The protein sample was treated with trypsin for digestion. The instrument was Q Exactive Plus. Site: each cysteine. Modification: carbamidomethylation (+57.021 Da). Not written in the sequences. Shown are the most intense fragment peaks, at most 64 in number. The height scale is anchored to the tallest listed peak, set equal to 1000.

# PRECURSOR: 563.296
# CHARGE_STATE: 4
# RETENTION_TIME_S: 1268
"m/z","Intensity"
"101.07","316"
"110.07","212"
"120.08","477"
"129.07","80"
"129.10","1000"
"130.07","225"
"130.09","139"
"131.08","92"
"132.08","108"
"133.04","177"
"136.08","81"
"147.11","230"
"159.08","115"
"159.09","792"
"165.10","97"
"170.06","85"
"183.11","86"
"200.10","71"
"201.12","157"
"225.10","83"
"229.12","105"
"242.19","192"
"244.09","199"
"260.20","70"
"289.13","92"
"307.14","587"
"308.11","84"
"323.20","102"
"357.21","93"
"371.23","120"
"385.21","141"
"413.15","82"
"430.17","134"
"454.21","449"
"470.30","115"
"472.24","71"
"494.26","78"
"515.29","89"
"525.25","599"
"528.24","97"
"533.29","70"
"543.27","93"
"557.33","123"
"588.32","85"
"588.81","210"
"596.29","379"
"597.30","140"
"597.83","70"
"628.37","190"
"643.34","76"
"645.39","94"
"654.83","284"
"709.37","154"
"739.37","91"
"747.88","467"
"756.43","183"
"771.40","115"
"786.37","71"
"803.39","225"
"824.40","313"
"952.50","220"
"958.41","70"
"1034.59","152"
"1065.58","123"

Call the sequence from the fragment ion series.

Taking the precursor at m/z 563.296 with its charge of 4+, we get a neutral mass of 2249.155 Da.

Reading the y ions from the C-terminus, with water plus a proton (19.018) as the start:
y1 147.11: +128.09 = K
y2 307.14: +160.03 = C(+57.02)
y3 454.21: +147.07 = F
y4 525.25: +71.04 = A
y5 596.29: +71.04 = A
y6 709.37: +113.08 = L/I
y7 824.40: +115.03 = D
y8 952.50: +128.10 = K
y9 1065.58: +113.08 = L/I
Last y -> MH+ (whole peptide): 1184.58 = residues not identified by this step

b series from the N-terminal end, starting value H+ (1.007):
b2 242.19: +241.18 = a gap consistent with K + L/I
b3 371.23: +129.04 = E
b4 470.30: +99.07 = V
b5 557.33: +87.03 = S
b6 628.37: +71.04 = A
b7 756.43: +128.06 = Q

From b 756.43, y 1065.58 and the neutral mass: 429.16 = residues not identified by this step

Partial sequence: [241.18 Da]EVSAQ[429.16 Da]LKDLAAFCK. L is written for L/I.

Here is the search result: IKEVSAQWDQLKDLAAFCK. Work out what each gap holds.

IK accounts for the 241.18 gap (calc. 241.179).
WDQ accounts for the 429.16 gap (calc. 429.165).
The whole peptide comes to 2249.151 Da, against 2249.155 measured.

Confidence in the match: near certain
Peaks accounted for: 101.07 [imm(Q)], 120.08 [imm(F)], 129.10 [y1-H2O], 130.09 [y1-NH3], 131.08 [SA-CO internal], 133.04 [imm(C(cam))], 147.11 [y1], 159.08 [SA internal], 159.09 [imm(W)], 200.10 [AQ internal], 201.12 [EV-CO internal], 229.12 [EV internal], 242.19 [b2], 244.09 [DQ internal], 289.13 [y2-H2O], 307.14 [y2], 308.11 [FC internal], 357.21 [KEV internal], 371.23 [b3], 430.17 [QWD internal], 454.21 [y3], 470.30 [b4], 525.25 [y4], 533.29 [y9^2], 557.33 [b5], 588.32 [y10-H2O^2], 588.81 [y10-NH3^2], 596.29 [y5], 628.37 [b6], 654.83 [y11^2], 709.37 [y6], 739.37 [y12-NH3^2], 747.88 [y12^2], 756.43 [b7], 771.40 [b13^2], 803.39 [y13-NH3^2], 824.40 [y7], 952.50 [y8], 1065.58 [y9]